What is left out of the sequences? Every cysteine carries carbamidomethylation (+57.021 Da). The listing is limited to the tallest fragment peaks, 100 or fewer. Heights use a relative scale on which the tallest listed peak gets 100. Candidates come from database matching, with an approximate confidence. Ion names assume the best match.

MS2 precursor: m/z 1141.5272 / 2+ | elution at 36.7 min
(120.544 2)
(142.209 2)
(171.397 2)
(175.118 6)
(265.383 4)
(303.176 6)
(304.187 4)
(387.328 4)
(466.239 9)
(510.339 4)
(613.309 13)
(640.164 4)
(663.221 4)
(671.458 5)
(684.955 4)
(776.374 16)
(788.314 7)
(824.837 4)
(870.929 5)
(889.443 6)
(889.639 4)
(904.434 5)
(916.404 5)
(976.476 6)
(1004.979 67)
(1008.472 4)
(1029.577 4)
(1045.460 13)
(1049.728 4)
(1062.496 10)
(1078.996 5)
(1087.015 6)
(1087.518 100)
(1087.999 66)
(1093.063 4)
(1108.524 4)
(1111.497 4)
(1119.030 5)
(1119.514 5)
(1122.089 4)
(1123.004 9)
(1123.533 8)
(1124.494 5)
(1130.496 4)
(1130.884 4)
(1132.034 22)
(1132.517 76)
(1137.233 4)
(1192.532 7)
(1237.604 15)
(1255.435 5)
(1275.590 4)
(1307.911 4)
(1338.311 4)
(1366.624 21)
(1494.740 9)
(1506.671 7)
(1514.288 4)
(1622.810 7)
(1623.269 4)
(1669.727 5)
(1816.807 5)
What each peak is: 175.12 is y1 +R; 303.18 is y2 +Q; 466.24 is y3 +Y; 613.31 is y4 +F; 776.37 is y5 +Y; 889.44 is y6 +L; 976.48 is y7 +S; 1237.60 is y9 +FN; 1366.62 is y10 +E; 1494.74 is y11 +K; 1622.81 is y12 +Q; 904.43 is y14²⁺ +AN; 1004.98 is y16²⁺ +SN; 1062.50 is y17²⁺ +D; 788.31 is b8; 916.40 is b9 +K; 1045.46 is b10 +E; 1192.53 is b11 +F; 1506.67 is b14 +NSL; 1669.73 is b15 +Y; 1816.81 is b16 +F; 1132.52 is p-H2O²⁺
ID: ASDSNANQKEFNSLYFYQR [99%]
Chemical formula: C100H144N28O34
Precursor mass error: -0.1 ppm
Explained intensity: 48%
Cleavages seen: 15 of 18
Order not shown by the fragments: A1-S2, S4-N5, A6-N7

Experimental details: Conditions of this sample: run type: standard. How were the ions fragmented? By HCD. The sample consists of synthetic peptides.